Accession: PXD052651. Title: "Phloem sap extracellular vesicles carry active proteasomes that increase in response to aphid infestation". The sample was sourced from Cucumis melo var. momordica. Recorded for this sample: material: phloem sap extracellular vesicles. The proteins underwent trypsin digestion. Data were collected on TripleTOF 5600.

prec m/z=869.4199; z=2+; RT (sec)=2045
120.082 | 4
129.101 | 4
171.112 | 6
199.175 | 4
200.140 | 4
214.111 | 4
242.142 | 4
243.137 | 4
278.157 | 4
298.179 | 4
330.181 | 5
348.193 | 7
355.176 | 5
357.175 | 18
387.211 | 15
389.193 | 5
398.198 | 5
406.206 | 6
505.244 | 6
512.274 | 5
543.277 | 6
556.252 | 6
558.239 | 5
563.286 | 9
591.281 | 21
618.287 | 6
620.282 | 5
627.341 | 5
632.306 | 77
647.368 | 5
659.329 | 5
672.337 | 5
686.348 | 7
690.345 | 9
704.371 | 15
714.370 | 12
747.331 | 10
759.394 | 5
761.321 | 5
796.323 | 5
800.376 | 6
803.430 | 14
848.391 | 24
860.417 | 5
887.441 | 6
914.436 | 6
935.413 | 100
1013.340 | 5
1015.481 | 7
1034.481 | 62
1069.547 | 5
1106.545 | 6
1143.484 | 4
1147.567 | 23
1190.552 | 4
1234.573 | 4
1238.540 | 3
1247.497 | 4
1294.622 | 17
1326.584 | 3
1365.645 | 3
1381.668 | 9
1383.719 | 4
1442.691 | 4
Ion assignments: y2 278.16, y3 406.21, y5 632.31, y6 747.33, y7 848.39, y8 935.41, y9 1034.48, y10 1147.57, y11 1294.62, y12 1381.67, b2 171.11, b4 357.18, b6 591.28, b7 704.37, b8 803.43, b11 1106.55, y1-H2O 129.10, y3-NH3 389.19, b7-H2O 686.35, b14-H2O 1442.69, a6 563.29, parent-H2O²⁺ 860.42, int SFL-H2O 330.18, int SFL 348.19, imm F 120.08
Best match: LGADSFLVSTDPEQMK, high, 99%
Mods: none; Elemental formula: C75H120N18O27S; Monoisotopic mass: 1736.8291 Da; Intensity explained: 69%; Bond coverage: 11 of 15; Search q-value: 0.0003; Measured neutral mass: 1736.825 Da